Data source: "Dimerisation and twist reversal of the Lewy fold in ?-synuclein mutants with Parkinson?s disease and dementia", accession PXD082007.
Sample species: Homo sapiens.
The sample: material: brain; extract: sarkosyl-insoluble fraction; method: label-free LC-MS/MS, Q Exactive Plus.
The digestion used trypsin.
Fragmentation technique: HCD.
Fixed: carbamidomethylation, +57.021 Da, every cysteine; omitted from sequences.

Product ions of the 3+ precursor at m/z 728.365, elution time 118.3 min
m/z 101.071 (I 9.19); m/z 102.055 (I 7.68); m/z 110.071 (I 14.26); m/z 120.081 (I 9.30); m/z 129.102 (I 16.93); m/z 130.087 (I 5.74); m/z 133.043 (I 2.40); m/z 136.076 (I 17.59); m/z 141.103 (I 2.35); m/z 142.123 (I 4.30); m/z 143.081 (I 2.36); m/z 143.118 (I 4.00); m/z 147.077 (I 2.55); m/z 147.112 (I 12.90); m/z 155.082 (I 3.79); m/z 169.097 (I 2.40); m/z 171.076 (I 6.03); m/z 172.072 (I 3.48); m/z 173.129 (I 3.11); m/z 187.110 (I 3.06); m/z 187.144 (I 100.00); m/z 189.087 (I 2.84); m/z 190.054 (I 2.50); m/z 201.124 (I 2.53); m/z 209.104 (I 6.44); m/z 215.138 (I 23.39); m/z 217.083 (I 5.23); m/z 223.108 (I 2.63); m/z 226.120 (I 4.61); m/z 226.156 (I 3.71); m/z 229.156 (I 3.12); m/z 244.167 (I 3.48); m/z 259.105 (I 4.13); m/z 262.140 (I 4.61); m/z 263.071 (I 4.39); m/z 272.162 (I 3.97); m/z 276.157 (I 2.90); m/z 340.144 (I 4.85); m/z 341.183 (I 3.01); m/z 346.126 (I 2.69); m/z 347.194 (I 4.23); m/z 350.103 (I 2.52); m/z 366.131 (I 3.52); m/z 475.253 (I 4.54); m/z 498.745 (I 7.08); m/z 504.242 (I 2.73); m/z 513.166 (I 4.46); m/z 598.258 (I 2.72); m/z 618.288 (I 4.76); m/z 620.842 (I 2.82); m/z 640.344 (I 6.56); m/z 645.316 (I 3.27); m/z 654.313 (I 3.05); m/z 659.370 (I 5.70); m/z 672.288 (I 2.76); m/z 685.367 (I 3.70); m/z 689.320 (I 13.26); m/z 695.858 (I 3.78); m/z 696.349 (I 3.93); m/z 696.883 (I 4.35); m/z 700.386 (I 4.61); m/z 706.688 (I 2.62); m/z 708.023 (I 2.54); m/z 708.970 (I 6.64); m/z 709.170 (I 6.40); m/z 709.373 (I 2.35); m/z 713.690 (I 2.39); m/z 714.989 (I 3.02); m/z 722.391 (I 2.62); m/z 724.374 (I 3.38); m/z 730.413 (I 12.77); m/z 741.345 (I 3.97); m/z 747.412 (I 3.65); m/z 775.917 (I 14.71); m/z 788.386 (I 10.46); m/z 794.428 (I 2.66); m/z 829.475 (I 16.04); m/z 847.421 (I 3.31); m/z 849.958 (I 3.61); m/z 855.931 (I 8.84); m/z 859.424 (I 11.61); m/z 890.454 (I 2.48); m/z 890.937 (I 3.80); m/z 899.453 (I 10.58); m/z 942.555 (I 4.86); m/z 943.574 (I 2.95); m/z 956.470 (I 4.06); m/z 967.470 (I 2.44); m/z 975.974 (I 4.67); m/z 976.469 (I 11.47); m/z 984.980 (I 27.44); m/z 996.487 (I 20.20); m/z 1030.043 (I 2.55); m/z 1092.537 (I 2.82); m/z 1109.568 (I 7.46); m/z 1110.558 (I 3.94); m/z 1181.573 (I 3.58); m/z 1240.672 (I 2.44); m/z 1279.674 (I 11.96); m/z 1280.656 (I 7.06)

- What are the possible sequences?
  TIGNSCGTIGLIHAVANNQDK
Match probability: 0.99
Alternative assignments: none found

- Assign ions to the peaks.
  - Q immonium, 101.07
- H immonium, 110.07
- y1-18, 129.10
- y1-17, 130.09
- C(cam) immonium, 133.04
- y1, 147.11
- GN internal, 172.07
- a2, 187.14
- HA internal, 209.10
- b2, 215.14
- a3, 244.17
- GNS internal, 259.11
- y2, 262.14
- b3, 272.16
- y9^2, 498.75
- y4, 504.24
- y5, 618.29
- y12^2, 640.34
- y6, 689.32
- y13^2, 696.88
- y14^2, 747.41
- y15^2, 775.92
- y7, 788.39
- y16-17^2, 847.42
- y16^2, 855.93
- y8, 859.42
- y17-17^2, 890.94
- y17^2, 899.45
- y18^2, 956.47
- y19-18^2, 975.97
- y19-17^2, 976.47
- y19^2, 984.98
- y9, 996.49
- y10-17, 1092.54
- y10, 1109.57
- y12, 1279.67

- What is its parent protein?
  Ubiquitin carboxyl-terminal hydrolase isozyme L1 (UCHL1, P09936), residues 85 to 105.